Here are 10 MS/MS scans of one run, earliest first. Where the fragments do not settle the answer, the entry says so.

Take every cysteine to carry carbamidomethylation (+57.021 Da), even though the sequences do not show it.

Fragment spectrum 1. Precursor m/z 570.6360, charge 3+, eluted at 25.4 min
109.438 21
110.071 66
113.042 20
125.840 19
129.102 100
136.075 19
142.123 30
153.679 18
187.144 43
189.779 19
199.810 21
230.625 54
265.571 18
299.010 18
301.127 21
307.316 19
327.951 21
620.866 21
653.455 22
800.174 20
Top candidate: KPRPTCHGNAM(+15.99)ALLK
Probability correct: 40%
Ions assigned:
imm H 110.071
y1-H2O 129.102
y3++ 187.144

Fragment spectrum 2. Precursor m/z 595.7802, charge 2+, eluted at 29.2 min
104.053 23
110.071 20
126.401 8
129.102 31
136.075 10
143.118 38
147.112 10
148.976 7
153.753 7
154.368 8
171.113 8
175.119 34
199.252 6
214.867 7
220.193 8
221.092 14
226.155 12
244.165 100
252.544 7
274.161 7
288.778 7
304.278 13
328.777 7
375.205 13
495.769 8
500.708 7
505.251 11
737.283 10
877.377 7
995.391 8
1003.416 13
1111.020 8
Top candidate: not identified

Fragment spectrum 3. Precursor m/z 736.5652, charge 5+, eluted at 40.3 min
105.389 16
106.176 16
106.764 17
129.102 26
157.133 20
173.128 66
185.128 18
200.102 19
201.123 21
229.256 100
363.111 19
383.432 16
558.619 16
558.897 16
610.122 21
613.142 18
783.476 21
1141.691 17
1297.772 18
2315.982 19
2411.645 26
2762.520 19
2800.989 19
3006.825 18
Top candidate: no confident match

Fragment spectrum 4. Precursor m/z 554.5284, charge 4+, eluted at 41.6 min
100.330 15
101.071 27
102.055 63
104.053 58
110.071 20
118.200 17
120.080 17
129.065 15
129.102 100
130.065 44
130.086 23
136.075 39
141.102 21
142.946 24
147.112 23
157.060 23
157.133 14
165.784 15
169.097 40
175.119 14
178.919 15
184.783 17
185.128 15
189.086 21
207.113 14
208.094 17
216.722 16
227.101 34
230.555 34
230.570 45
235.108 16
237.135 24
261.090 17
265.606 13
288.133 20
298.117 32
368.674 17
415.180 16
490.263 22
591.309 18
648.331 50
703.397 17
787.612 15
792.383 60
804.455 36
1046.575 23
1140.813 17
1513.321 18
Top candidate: no reliable match

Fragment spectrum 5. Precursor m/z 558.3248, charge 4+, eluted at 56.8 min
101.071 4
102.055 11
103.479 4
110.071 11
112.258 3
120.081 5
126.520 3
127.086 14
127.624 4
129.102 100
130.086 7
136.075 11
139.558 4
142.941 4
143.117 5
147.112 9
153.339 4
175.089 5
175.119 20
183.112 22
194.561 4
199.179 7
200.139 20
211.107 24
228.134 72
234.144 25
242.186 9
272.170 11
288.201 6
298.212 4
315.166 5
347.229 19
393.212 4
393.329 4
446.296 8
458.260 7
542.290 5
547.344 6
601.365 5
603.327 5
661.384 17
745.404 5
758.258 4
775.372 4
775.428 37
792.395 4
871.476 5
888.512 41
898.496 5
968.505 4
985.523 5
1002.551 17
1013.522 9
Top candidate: no confident match

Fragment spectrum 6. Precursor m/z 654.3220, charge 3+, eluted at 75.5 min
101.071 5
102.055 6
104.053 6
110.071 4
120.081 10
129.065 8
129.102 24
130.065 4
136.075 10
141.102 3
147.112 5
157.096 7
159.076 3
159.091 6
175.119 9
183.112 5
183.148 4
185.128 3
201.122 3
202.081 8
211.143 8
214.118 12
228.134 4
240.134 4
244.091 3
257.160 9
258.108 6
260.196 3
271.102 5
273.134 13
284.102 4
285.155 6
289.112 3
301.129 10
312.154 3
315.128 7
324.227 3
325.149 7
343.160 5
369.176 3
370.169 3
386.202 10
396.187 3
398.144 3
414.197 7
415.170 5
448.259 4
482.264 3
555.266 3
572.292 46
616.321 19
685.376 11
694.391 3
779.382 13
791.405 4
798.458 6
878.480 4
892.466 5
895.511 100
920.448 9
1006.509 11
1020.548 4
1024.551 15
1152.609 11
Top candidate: unassigned

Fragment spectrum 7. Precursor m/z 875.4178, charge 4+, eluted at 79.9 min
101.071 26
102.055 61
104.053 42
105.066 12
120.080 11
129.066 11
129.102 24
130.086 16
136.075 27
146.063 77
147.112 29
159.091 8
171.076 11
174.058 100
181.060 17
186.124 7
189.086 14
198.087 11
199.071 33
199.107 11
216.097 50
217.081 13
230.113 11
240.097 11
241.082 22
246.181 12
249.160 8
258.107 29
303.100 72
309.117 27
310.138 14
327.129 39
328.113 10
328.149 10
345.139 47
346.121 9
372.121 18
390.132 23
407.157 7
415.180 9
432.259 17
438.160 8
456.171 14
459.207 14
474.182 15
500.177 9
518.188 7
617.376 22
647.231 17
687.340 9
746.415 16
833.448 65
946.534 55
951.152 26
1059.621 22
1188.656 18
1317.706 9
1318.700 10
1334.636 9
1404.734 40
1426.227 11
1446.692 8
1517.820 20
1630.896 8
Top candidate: unidentified

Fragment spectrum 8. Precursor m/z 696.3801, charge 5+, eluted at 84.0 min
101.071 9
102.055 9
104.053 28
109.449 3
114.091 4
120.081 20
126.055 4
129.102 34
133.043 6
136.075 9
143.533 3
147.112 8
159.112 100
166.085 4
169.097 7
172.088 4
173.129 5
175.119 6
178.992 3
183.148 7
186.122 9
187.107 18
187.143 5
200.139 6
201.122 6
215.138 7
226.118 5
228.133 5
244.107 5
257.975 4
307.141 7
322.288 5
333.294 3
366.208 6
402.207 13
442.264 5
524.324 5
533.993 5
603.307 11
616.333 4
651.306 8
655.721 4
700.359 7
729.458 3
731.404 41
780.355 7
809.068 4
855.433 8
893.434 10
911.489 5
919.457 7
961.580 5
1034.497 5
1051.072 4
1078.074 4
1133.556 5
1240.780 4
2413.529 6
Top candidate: unknown

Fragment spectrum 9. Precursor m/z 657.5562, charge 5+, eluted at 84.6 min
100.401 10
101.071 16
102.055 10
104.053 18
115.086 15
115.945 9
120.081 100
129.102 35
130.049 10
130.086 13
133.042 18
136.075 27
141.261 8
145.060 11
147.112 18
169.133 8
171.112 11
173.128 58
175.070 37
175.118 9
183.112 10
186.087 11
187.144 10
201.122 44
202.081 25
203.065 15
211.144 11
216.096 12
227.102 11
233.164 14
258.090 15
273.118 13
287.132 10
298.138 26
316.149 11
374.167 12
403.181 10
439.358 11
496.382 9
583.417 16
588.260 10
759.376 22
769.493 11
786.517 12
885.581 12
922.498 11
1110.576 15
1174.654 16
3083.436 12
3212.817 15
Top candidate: DSLSNATPCAVLRPSGAVVTLECVEKLIRK
Probability correct: 90%
Ions assigned:
imm E 102.055
y1-H2O 129.102
y1-NH3 130.086
imm C(cam) 133.042
y1 147.112
a2 175.070
b2 203.065
int(SGA) 216.096
int(SNA) 273.118
int(NAT) 287.132
b3-H2O 298.138
b3 316.149
int(SNAT) 374.167
b4 403.181
b6 588.260
y6-NH3 769.493
y6 786.517
y7 885.581
y9 1174.654

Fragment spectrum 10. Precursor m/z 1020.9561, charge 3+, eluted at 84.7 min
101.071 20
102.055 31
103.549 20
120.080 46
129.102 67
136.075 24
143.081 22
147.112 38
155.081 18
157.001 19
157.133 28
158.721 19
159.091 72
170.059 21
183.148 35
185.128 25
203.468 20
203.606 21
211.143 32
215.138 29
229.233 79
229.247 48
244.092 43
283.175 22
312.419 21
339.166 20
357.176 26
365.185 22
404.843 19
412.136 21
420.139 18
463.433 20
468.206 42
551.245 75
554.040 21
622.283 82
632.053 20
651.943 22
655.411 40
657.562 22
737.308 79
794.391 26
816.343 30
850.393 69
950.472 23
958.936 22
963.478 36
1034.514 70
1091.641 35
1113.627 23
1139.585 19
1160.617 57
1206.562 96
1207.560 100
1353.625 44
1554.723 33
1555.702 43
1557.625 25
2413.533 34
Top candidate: none found

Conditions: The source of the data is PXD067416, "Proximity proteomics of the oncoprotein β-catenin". The sample is from Homo sapiens. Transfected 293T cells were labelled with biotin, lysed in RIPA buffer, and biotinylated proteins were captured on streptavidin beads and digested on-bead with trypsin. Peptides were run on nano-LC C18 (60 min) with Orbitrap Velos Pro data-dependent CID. enzyme=trypsin. Mass spectrometer LTQ Orbitrap Velos, fragmentation HCD.